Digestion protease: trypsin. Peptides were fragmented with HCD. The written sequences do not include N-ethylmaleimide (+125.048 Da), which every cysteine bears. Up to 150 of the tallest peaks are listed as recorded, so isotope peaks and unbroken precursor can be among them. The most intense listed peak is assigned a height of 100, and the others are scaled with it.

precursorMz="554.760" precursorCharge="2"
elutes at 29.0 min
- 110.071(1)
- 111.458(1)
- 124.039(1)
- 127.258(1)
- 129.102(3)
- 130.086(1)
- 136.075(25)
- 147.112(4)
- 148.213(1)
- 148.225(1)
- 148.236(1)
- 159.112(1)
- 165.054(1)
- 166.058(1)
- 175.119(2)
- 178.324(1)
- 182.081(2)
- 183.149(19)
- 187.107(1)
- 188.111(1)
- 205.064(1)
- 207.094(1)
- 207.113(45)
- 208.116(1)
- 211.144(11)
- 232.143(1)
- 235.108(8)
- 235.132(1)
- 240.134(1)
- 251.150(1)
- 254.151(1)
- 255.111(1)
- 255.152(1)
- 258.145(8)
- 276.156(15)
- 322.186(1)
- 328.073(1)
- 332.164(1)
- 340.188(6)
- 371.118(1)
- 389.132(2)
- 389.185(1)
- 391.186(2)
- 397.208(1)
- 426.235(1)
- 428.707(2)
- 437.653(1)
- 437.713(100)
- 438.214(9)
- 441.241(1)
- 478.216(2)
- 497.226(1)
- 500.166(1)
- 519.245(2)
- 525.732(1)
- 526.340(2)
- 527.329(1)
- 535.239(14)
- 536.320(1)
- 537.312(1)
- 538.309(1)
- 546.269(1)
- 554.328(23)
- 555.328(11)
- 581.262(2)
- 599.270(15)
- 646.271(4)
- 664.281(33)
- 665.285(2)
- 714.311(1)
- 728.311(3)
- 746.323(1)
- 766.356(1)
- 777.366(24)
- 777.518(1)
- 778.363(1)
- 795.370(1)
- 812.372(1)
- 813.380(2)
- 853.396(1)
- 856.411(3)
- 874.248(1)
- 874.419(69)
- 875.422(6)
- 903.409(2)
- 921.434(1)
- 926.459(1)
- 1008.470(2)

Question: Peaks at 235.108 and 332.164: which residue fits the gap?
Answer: A difference of 97.056 is observed; it matches proline (P), residue mass 97.053.

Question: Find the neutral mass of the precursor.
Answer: It comes to 1107.505 Da, via (m/z − 1.00728) × 2.

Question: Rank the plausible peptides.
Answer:
  AYPLEGSDEK (firm, 99%)

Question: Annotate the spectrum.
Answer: y1-H2O 129.102 | y1-NH3 130.086 | imm. Y 136.075 | y1 147.112 | internal PL-CO 183.149 | a2 207.113 | a2 isotope 208.116 | internal PL 211.144 | b2 235.108 | y2-H2O 258.145 | y2 276.156 | b3 332.164 | internal PLE 340.188 | internal EGSD 389.132 | y7^2+ 389.185 | y3 391.186 | internal PLEG 397.208 | y8-H2O^2+ 428.707 | y8^2+ 437.713 | y8^2+ isotope 438.214 | y4 478.216 | y9^2+ 519.245 | y5 535.239 | internal PLEGSD 599.270 | y6-H2O 646.271 | y6 664.281 | y6 isotope 665.285 | y7 777.366 | y7 isotope 778.363 | y8-H2O 856.411 | y8 874.419 | y8 isotope 875.422

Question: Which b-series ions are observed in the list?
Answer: b2 and b3.

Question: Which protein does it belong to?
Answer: Valine--tRNA ligase, mitochondrial (AAT19DRAFT_16528, A0A2T0A3L0, Rhodotorula toruloides), residues 387 to 396 (shared; other genes: 2).